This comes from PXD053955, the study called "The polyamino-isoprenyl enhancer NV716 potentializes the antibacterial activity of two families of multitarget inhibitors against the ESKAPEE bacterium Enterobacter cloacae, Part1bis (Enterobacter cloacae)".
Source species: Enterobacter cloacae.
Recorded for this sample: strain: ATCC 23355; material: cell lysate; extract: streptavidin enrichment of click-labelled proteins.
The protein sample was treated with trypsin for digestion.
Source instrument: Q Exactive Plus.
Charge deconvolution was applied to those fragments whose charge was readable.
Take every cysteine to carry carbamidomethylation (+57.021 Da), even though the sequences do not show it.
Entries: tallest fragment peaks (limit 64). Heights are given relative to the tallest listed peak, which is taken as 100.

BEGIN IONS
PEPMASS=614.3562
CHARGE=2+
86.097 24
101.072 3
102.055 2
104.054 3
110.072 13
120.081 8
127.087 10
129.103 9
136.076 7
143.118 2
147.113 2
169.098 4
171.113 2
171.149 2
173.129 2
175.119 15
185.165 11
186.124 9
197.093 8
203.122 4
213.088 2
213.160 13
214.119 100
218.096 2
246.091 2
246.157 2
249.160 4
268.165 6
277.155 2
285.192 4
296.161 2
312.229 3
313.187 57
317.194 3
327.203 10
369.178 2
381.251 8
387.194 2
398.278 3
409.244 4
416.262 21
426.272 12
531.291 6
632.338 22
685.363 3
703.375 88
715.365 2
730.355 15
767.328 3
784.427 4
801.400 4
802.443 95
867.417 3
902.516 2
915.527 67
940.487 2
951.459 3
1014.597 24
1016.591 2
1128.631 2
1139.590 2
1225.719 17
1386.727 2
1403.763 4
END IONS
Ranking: {"VNVLVATDVAAR": "99%"}
Molecular formula: C53H94N16O17 | Matched intensity: 80% | Backbone bonds with an ion: 11 of 11 | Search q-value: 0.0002 | Measured neutral mass: 1226.698 Da
Fragment matches:
86.097	immonium L/I
143.118	int(VA-CO)
171.113	int(VA)
175.119	y1
185.165	int(VL-CO)
186.124	a2
197.093	b2-NH3
213.160	int(VL)
214.119	b2
246.157	y2
285.192	a3
296.161	b3-NH3
312.229	int(VLV)
313.187	b3
317.194	y3
327.203	int(NVL)
398.278	a4
409.244	b4-NH3
416.262	y4
426.272	b4
531.291	y5
632.338	y6
685.363	y7-H2O
703.375	y7
784.427	y8-H2O
802.443	y8
915.527	y9
1014.597	y10
1128.631	y11